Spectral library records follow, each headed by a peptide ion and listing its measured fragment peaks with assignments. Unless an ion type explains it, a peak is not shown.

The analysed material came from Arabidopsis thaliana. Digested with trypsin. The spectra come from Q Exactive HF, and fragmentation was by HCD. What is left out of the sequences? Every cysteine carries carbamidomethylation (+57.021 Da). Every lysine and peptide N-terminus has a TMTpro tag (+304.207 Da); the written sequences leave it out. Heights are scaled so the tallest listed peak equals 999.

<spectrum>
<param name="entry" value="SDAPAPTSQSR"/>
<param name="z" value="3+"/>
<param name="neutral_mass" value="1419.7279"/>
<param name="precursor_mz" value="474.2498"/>
<mz_values>101.0714 112.0872 141.1024 158.0926 169.0973 171.1130 175.1192 181.0975 198.0875 199.1080 216.0980 245.1243 262.1516 268.1290 286.1391 305.2140 338.1745 373.1823 390.2090 392.2464 414.1969 459.2292 460.2146 477.2418 489.2620 507.2738 550.3158 560.2750 561.2647 578.3128 657.3315 658.3207 675.3417 728.3707 843.4335</mz_values>
<intensity_values>23 42 115 65 49 89 166 23 14 46 36 37 35 22 13 40 109 25 32 42 25 16 22 197 13 715 113 28 16 999 107 57 696 23 28</intensity_values>
<ion>"Imm-Q" "Imm-R-NH3" "internal AP-CO" "y1-NH3+" "internal AP" "internal PT-CO" "y1+" "internal PT-H2O" "internal SQ-H2O" "internal PT" "internal SQ" "y2-NH3+" "y2+" "internal PTS-H2O" "internal PTS" "intact tag" "y6++" "y3-NH3+" "y3+" "b1+" "internal PTSQ" "y4-H2O+" "y4-NH3+" "y4+" "b2-H2O+" "b2+" "a3+" "y5-H2O+" "y5-NH3+" "b3+" "y6-H2O+" "y6-NH3+" "y6+" "y7-H2O+" "y8+"</ion>
</spectrum>
Confidence in the match: very high

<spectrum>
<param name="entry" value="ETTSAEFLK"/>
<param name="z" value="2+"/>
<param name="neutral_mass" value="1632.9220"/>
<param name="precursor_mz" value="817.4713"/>
<mz_values>120.0812 288.1182 305.2143 406.2617 434.2572 434.2897 451.3200 507.3101 535.3056 564.4044 592.3259 608.3585 618.3426 636.3529 705.3763 711.4725 723.3844 766.4268 776.4132 794.4214 808.4642 822.5034 840.5164 895.4694 905.4573 911.5513 923.4639 998.5861 1042.5383 1052.5315 1070.5316 1099.6323 1155.6194 1183.6179 1200.6825</mz_values>
<intensity_values>78 25 411 154 625 28 999 41 234 400 37 60 56 213 67 408 279 68 84 282 47 37 213 92 35 148 735 165 124 33 483 95 44 257 131</intensity_values>
<ion>"Imm-F" "internal SAE" "intact tag" "a1+" "b1+" "y1-NH3+" "y1+" "a2+" "b2+" "y2+" "y8-NH3++" "a3+" "b3-H2O+" "b3+" "b4-H2O+" "y3+" "b4+" "a5+" "b5-H2O+" "b5+" "prec-H2O++" "y4-H2O+" "y4+" "a6+" "b6-H2O+" "y5+" "b6+" "y6+" "a7+" "b7-H2O+" "b7+" "y7+" "a8+" "b8+" "y8+"</ion>
</spectrum>
Confidence in the match: very high

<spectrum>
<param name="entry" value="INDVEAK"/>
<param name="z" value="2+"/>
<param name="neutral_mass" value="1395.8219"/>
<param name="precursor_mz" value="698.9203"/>
<mz_values>305.2145 390.3035 418.2985 451.3201 505.3319 522.3582 532.3431 633.3878 647.3690 651.3986 689.9130 690.4095 746.4384 750.4675 865.4996 875.4799 946.5236 979.5358</mz_values>
<intensity_values>857 240 401 999 62 356 106 45 595 250 51 68 198 212 53 286 191 129</intensity_values>
<ion>"intact tag" "a1+" "b1+" "y1+" "y2-NH3+" "y2+" "b2+" "y3-H2O+" "b3+" "y3+" "prec-H2O++" "prec-NH3++" "b4+" "y4+" "y5+" "b5+" "b6+" "y6+"</ion>
</spectrum>
Confidence in the match: very high

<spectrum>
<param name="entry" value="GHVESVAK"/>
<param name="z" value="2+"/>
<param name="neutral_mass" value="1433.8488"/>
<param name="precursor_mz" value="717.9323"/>
<mz_values>209.1396 237.1349 305.2140 362.2362 451.3200 471.2995 499.2951 522.3574 570.3654 598.3641 621.4236 699.4079 708.4581 727.4060 796.4286 814.4389 819.4908 837.4995 895.4946 913.5066 936.5753 984.5470 1073.6365</mz_values>
<intensity_values>76 80 292 290 575 304 999 664 182 609 100 99 495 573 162 374 98 462 266 401 190 324 104</intensity_values>
<ion>"internal HV-CO" "internal HV" "intact tag" "b1+" "y1+" "a2+" "b2+" "y2+" "a3+" "b3+" "y3+" "a4+" "y4+" "b4+" "b5-H2O+" "b5+" "y5-H2O+" "y5+" "b6-H2O+" "b6+" "y6+" "b7+" "y7+"</ion>
</spectrum>
Confidence in the match: very high